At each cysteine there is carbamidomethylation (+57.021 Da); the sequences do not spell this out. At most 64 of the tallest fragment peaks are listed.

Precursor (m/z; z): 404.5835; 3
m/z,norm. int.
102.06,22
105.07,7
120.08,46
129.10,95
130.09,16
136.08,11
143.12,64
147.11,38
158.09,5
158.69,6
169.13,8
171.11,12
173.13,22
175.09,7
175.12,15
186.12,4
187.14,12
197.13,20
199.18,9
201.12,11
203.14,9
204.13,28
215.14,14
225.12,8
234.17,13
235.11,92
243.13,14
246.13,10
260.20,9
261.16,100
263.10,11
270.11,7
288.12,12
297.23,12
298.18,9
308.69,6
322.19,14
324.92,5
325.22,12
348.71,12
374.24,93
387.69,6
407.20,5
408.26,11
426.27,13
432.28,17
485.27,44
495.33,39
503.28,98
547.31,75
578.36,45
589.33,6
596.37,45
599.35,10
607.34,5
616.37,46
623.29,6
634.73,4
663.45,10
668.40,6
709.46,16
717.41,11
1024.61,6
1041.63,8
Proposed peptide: GIKPVTLELGGK (almost certain)
Modified residues: none; Theoretical neutral mass: 1210.7285 Da; Protein: 4-trimethylaminobutyraldehyde dehydrogenase (ALDH9A1, P49189); Residues: 247-258; Measured neutral mass: 1210.729 Da
Peak identities:
  147.11 y1
  204.13 y2
  261.16 y3
  374.24 y4
  503.28 y5
  616.37 y6
  308.69 y6++
  717.41 y7
  1041.63 y10
  171.11 b2
  495.33 b5
  596.37 b6
  709.46 b7
  129.10 y1-H2O
  130.09 y1-NH3
  186.12 y2-H2O
  485.27 y5-H2O
  1024.61 y10-NH3
  578.36 b6-H2O
  143.12 a2
  169.13 internal-PV-CO
  173.13 internal-VT-CO
  187.14 internal-TL-CO
  197.13 internal-PV
  201.12 internal-VT
  215.14 internal-TL
  225.12 internal-LE-H2O
  243.13 internal-LE
  298.18 internal-PVT
  325.22 internal-KPV
  426.27 internal-KPVT
  102.06 Imm-E

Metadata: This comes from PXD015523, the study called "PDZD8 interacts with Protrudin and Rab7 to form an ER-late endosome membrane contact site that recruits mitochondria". The specimen is from Homo sapiens. Sample conditions: strain: HCT116; material: cells; treatment: DSP crosslinking; extract: immunoprecipitation, on-bead tryptic digest. Cleaved with trypsin. These spectra were measured on Q Exactive Plus. Where isotope peaks gave a fragment's charge, it was converted to its singly charged m/z.